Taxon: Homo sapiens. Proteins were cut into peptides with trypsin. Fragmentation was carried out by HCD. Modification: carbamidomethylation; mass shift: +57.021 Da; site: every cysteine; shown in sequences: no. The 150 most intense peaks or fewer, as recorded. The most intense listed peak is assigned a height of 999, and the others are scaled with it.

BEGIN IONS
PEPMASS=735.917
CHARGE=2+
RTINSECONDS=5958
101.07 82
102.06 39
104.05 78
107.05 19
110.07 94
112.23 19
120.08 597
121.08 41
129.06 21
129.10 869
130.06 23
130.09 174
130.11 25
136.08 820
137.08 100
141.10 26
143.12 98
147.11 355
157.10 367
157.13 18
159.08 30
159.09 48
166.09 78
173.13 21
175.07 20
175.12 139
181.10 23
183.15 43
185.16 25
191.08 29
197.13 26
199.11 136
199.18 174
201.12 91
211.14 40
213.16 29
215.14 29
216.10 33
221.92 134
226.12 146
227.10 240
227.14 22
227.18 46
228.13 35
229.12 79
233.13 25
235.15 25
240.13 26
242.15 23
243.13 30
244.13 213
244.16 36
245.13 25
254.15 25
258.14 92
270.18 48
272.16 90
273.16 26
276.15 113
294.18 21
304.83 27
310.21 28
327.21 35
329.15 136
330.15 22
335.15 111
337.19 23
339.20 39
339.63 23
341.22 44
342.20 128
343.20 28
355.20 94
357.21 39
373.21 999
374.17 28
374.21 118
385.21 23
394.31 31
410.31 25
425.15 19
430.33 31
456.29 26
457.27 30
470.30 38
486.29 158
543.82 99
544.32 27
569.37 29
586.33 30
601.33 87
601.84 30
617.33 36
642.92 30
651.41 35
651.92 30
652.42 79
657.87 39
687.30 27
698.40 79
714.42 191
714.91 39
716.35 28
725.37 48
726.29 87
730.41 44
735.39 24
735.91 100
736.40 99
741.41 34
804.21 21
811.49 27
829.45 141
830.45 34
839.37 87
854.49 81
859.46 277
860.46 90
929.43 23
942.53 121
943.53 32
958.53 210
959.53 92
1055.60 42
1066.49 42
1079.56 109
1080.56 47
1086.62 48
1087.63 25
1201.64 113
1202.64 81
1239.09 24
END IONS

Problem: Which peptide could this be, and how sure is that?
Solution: (+43.01)-LLDKVELMLPEK
Match probability: 0.99

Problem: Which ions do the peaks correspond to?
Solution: 102.06 -> E immonium; 104.05 -> M immonium; 129.10 -> a1; 130.09 -> y1-NH3; 130.11 -> a1 iso1; 147.11 -> y1; 157.10 -> b1; 183.15 -> int LP-CO; 199.11 -> int PE-CO; 201.12 -> int LD-CO; 211.14 -> int LP; 215.14 -> int EL-CO; 227.10 -> int PE; 229.12 -> int LD; 243.13 -> int EL; 244.13 -> int DK; 245.13 -> int DK iso1; 258.14 -> y2-H2O; 270.18 -> b2; 276.15 -> y2; 342.20 -> int VEL; 343.20 -> int VEL iso1; 355.20 -> y3-H2O; 357.21 -> a3; 373.21 -> y3; 374.21 -> y3 iso1; 385.21 -> b3; 486.29 -> y4; 543.82 -> y9 2+; 544.32 -> y9 2+ iso1; 601.33 -> y10 2+; 601.84 -> y10 2+ iso1; 617.33 -> y5; 657.87 -> y11 2+; 730.41 -> y6; 735.91 -> precursor 2+; 741.41 -> b6; 854.49 -> b7; 859.46 -> y7; 860.46 -> y7 iso1; 958.53 -> y8; 959.53 -> y8 iso1; 1086.62 -> y9; 1201.64 -> y10; 1202.64 -> y10 iso1

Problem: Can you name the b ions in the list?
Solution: b1, b2, b3, b6 and b7.